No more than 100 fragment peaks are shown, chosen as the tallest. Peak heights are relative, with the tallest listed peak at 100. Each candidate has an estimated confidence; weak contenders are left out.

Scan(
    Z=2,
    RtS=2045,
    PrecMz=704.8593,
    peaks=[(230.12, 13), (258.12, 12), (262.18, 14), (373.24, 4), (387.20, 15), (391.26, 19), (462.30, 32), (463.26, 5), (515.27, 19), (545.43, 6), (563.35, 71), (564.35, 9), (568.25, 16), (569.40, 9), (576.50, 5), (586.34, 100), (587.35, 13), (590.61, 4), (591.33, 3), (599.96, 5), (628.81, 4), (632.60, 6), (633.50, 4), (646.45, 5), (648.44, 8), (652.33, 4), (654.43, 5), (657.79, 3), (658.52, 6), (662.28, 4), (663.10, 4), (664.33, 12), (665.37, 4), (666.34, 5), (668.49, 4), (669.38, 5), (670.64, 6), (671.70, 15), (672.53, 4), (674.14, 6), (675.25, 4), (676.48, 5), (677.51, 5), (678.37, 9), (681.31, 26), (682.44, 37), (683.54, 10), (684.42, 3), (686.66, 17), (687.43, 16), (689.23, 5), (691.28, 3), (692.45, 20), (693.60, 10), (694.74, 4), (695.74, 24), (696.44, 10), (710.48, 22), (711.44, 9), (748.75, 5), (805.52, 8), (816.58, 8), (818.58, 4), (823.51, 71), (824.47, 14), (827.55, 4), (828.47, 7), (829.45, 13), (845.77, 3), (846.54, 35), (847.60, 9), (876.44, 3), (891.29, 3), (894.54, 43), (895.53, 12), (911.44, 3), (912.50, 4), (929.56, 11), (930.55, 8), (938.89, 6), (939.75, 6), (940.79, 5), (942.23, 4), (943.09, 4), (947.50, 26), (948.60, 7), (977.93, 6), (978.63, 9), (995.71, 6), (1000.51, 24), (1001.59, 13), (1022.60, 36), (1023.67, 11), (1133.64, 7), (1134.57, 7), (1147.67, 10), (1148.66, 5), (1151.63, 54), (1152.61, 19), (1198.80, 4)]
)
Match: (+57.02)-SLEQALFTAESR
Estimated probability: 80%
Peak assignments:
- a2+, 230.12
- b2+, 258.12
- y2+, 262.18
- y3-H2O+, 373.24
- b3+, 387.20
- y3+, 391.26
- y4+, 462.30
- y4+ M+1, 463.26
- b4+, 515.27
- y5+, 563.35
- y5+ M+1, 564.35
- b5-H2O+, 568.25
- b5+, 586.34
- b5+ M+1, 587.35
- b6-NH3+, 682.44
- b6-NH3+ M+1, 683.54
- precursor-H2O++, 695.74
- y6+, 710.48
- y6+ M+1, 711.44
- y7-H2O+, 805.52
- y7+, 823.51
- y7+ M+1, 824.47
- b7-H2O+, 828.47
- b7-NH3+, 829.45
- b7+, 846.54
- b7+ M+1, 847.60
- y8-H2O+, 876.44
- y8+, 894.54
- y8+ M+1, 895.53
- b8-H2O+, 929.56
- b8+, 947.50
- b8+ M+1, 948.60
- b9-H2O+, 1000.51
- y9+, 1022.60
- y9+ M+1, 1023.67
- y10-H2O+, 1133.64
- y10-NH3+, 1134.57
- b10+, 1147.67
- b10+ M+1, 1148.66
- y10+, 1151.63
- y10+ M+1, 1152.61

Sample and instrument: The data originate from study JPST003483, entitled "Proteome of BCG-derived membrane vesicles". Origin (species): Mycobacterium tuberculosis variant bovis BCG. Digestion was done with trypsin. Instrument: LTQ Orbitrap Velos Pro. MS2 resolution: low (0.5 m/z tolerance).